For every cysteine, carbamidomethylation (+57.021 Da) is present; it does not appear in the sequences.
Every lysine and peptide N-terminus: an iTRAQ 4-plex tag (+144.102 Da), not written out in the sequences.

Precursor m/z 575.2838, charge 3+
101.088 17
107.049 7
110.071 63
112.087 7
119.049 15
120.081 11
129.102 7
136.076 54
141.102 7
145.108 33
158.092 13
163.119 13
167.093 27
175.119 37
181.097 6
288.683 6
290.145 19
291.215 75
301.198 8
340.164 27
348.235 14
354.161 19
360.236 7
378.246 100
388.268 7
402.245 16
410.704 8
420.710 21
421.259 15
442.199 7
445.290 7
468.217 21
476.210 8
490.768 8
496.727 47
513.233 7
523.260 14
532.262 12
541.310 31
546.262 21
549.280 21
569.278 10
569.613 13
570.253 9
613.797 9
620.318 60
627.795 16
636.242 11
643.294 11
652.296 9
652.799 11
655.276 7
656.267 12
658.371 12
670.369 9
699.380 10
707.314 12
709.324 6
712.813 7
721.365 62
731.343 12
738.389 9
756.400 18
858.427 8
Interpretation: LYPTSCHTACTLR [99%]
PTMs: only the fixed ones; Molecular formula: C70[13C]3H118N21[15N]O22S2; Calculated monoisotopic mass: 1722.8303 Da; Error: -0.4 ppm; Backbone bonds with an ion: 6 of 12; Protein: Lactadherin (MFGE8, Q08431); Protein positions: 207-219; Species: Homo sapiens; Precursor neutral mass: 1722.830 Da; Stretches of unproven order: L1-Y2, P3-C6, C10-L12
Peaks accounted for: 110.071 imm H, 112.087 imm R-NH3, 136.076 imm Y, 145.108 cleaved tag, 158.092 y1-NH3, 175.119 y1, 420.710 y7-H2O^2+, 421.259 b2, 549.280 y4, 569.278 precursor-H2O^3+, 569.613 precursor-NH3^3+, 620.318 y5, 643.294 y11-H2O^2+, 652.296 y11^2+, 652.799 y11^2+ isotope, 721.365 y6, 858.427 y7

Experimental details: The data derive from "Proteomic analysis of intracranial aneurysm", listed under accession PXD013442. The biological source of the sample is Homo sapiens. Sample conditions: material: brain vessel tissue; groups in itraq mix: control and three intracranial aneurysm subgroups (pooled). The protease used was trypsin. Acquisition: HCD on LTQ Orbitrap.